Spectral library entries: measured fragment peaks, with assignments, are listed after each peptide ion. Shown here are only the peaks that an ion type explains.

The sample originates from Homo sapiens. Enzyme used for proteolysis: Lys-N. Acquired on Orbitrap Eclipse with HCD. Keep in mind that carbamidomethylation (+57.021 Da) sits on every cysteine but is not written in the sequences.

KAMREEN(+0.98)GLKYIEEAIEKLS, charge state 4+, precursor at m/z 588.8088
	136.0754 67 = Imm-Y
	219.1336 30 = y(2)+
	240.1339 100 = EK-H2O internal
	243.1340 18 = IE internal
	258.1434 28 = EK internal
	330.1292 15 = EEA internal
	347.2278 31 = y(3)+
	371.2306 18 = IEK internal
	422.1862 39 = b(7)-NH3++
	430.6983 42 = b(7)++
	441.2252 14 = b(11)+++
	443.2113 21 = IEEA internal
	476.2704 41 = y(4)+
	484.3132 16 = IEKL internal
	515.7512 33 = b(9)++
	571.2872 20 = b(10)-NH3++
	579.7996 40 = b(10)++
	584.5586 14 = parent-NH3++++
	652.3264 33 = b(11)-H2O++
	660.3927 18 = y(6)+
	661.3347 39 = b(11)++
	718.3693 24 = y(18)+++
	745.3688 16 = b(6)+
	782.3968 18 = b(13)++
	789.4437 21 = y(7)+
	795.4232 21 = y(14)-H2O++
	846.9196 14 = b(14)++
	860.3892 35 = b(7)+
	873.9214 29 = b(15)-NH3++
	882.4359 61 = b(15)++
	918.4770 28 = y(8)+
	938.9714 21 = b(16)++
	1003.5013 21 = b(17)++
	1013.4792 14 = b(9)-NH3+
	1030.4974 49 = b(9)+
Confidence in the match: high

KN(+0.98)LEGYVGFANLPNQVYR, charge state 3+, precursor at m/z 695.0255
	120.0806 56 = Imm-F
	136.0760 16 = Imm-Y
	175.1203 9 = y(1)+
	388.7047 7 = y(6)++
	445.2474 8 = y(7)++
	565.3033 6 = y(4)+
	679.3522 15 = y(5)+
	706.3388 8 = b(6)+
	776.4038 100 = y(6)+
	805.4151 11 = b(7)+
	862.4322 18 = b(8)+
	1009.4973 10 = b(9)+
	1080.5359 8 = b(10)+
	1194.5698 14 = b(11)+
Confidence in the match: fairly high